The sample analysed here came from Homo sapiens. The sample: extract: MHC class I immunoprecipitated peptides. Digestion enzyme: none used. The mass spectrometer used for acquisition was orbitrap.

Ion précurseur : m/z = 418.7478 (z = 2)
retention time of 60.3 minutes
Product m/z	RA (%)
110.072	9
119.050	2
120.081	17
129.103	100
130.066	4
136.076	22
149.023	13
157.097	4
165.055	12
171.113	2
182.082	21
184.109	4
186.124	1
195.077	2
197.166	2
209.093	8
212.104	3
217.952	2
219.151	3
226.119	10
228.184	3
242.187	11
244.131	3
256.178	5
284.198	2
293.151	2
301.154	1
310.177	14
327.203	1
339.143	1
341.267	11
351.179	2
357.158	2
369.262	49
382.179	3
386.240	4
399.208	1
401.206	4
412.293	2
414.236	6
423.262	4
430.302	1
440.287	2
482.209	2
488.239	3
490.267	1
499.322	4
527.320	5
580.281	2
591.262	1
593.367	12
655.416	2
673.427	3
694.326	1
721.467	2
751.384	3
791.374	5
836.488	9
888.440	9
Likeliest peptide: DKGILKY
Estimated confidence: 0.90
PTMs: none
Calculated monoisotopic mass: 835.4804 Da
Mass error: +0.8 ppm
Precursor neutral mass: 835.481 Da
Stretches of unproven order: none
Annotation:
immonium Y: 136.08
y1: 182.08
y2: 310.18
y5: 593.37
b2-H2O: 226.12
p: 836.49
b4: 414.24
b5: 527.32
a4: 386.24
a5: 499.32
y3: 423.26
b2: 244.13
GIL internal: 284.20
y2-NH3: 293.15
KGIL internal: 412.29
y6: 721.47
b6: 655.42
b3: 301.15